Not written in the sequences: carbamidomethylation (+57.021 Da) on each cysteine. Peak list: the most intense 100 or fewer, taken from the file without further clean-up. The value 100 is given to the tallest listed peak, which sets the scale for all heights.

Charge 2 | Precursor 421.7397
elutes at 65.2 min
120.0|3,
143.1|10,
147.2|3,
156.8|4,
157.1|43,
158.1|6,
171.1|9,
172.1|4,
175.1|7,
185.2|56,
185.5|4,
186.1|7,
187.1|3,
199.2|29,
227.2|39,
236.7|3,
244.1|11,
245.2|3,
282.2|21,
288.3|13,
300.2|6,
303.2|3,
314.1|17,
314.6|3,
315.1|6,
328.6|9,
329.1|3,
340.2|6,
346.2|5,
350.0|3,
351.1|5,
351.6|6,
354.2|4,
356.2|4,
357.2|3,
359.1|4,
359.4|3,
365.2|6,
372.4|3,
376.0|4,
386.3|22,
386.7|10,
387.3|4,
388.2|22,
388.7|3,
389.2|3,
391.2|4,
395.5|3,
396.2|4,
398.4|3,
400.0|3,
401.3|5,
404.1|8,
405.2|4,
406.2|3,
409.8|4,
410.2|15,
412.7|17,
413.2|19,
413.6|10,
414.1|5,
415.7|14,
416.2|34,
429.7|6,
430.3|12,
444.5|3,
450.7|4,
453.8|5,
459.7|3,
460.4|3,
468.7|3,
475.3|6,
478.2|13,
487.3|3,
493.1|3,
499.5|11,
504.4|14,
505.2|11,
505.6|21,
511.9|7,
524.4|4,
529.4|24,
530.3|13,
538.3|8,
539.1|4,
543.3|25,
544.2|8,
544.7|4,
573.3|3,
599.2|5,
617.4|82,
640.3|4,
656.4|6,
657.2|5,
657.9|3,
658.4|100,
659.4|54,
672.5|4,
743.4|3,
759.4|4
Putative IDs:
  ALEVWPK: 99%
Mods: none
Molecular formula: C41H63N9O10
Explained intensity: 37%
From protein: UDP-N-acetylglucosamine--peptide N-acetylglucosaminyltransferase SPINDLY (AB1Y20_001486, A0AB34K8I6)
Position in protein: 324-330
Organism: Prymnesium parvum
Observed mass: 841.465 Da
Explained peaks:
y1: 147.2
a2: 157.1
b2: 185.2
y2-NH3: 227.2
y2: 244.1
b3: 314.1
y6 2+: 386.3
parent-H2O 2+: 412.7
y3: 430.3
y4: 529.4
y5: 658.4
y5 iso1: 659.4

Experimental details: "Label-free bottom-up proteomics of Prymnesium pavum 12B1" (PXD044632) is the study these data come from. The origin of the sample is Prymnesium parvum. Recorded for this sample: strain: 12B1; material: lyophilized cell pellet; extract: tryptic peptides (urea/SDS lysate). The digesting enzyme was trypsin. Note that the data were acquired on Orbitrap Fusion with CID fragmentation. Fragments were measured at unit resolution, so match them within 0.5 m/z.